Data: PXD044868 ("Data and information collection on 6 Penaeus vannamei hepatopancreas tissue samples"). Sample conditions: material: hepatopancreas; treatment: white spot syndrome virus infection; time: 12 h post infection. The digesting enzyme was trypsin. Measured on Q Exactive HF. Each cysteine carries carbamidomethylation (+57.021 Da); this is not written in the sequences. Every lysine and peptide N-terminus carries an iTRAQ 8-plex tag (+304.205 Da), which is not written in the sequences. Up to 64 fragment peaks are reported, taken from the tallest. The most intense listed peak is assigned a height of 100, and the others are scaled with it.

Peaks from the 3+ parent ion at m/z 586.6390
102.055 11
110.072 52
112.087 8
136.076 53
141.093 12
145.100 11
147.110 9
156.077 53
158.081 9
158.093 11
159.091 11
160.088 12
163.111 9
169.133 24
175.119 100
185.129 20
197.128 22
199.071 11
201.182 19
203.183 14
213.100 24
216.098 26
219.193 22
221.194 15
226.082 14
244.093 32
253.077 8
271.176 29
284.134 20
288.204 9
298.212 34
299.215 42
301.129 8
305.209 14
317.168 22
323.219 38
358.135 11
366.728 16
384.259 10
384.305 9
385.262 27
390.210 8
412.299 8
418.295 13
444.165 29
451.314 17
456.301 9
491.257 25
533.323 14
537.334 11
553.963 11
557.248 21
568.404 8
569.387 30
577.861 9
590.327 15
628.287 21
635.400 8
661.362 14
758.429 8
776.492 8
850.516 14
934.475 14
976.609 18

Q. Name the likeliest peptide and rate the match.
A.
1) IDANTDYAVTAGSR: 0.99

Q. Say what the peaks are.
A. {"175.12": "y1", "160.09": "y3 2+", "390.21": "y4", "491.26": "y5", "590.33": "y6", "661.36": "y7", "418.30": "b1", "533.32": "b2", "934.48": "b6", "158.09": "y1-NH3", "216.10": "AGS internal", "112.09": "R-NH3 immonium", "136.08": "Y immonium"}

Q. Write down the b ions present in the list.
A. b1, b2 and b6.

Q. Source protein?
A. L-lactate dehydrogenase (I1SSL3), residues 77 to 90 (not unique: other genes encoding it, 2).

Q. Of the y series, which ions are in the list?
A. y1, y3, y4, y5, y6 and y7.

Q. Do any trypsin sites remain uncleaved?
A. Zero missed sites.